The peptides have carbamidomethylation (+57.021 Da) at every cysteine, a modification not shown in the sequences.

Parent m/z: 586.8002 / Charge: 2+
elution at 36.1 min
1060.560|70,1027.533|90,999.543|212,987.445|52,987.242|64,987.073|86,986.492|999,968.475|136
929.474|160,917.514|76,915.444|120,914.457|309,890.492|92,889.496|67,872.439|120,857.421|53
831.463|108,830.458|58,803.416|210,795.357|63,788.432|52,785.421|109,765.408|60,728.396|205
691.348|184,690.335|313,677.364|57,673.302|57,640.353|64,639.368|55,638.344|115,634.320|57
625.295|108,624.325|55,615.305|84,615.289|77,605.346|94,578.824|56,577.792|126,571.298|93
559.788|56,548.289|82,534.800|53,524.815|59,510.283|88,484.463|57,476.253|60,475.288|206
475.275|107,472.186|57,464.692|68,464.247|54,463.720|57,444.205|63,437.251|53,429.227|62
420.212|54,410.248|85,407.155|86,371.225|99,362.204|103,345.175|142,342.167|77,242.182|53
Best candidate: SVGGSFYLQSK, probability 0.99
Mods: none | Monoisotopic mass: 1171.5873 Da | Matched intensity: 26% | Bond coverage: 5 of 10 | Neutral mass: 1171.586 Da | Order not fixed by the main ion series: S1-V2, G4-S5, F6-Y7, Q9-K11
Explained peaks: [(345.175, "y3-NH3"), (362.204, "y3"), (475.288, "y4"), (577.792, "precursor-H2O^2"), (785.421, "y6"), (929.474, "y8"), (986.492, "y9")]

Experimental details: The sample originates from Homo sapiens. Recorded for this sample: strain: FreeStyle 293-F; material: cells; treatment: vehicle (DMSO); time: 10 min. Protein cleavage by trypsin.